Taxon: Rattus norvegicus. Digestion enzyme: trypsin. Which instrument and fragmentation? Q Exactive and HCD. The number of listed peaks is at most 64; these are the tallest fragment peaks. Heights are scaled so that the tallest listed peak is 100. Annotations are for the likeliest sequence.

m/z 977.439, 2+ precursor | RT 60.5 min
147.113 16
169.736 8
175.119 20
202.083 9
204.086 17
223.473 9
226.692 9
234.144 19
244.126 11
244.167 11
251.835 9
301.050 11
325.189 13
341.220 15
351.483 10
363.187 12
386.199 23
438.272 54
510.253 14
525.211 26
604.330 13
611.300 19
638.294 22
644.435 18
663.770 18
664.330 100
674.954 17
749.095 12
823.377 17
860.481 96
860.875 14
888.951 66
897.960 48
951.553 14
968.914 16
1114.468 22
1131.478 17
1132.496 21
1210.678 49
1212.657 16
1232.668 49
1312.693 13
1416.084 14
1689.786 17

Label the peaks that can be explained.
| m/z | ion |
|---|---|
| 147.113 | y1 +K |
| 234.144 | y2 +S |
| 363.187 | y3 +E |
| 510.253 | y4 +F |
| 611.300 | y5 +T |
| 823.377 | y7 +PD |
| 525.211 | b4 |
| 638.294 | b5 +L |
| 1131.478 | b9 |
| 860.875 | b14(2+) |
| 1114.468 | b9-17 |
| 663.770 | b11-17(2+) |
| 968.914 | precursor-17(2+) |

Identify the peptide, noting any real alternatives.
[Gln->pyro-Glu]-QFEHLNHQNPDTFESK (confidence 0.99)

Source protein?
Nucleobindin-2 (Nucb2, Q9JI85), residues 138 to 153.

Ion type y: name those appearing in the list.
y1, y2, y3, y4, y5 and y7.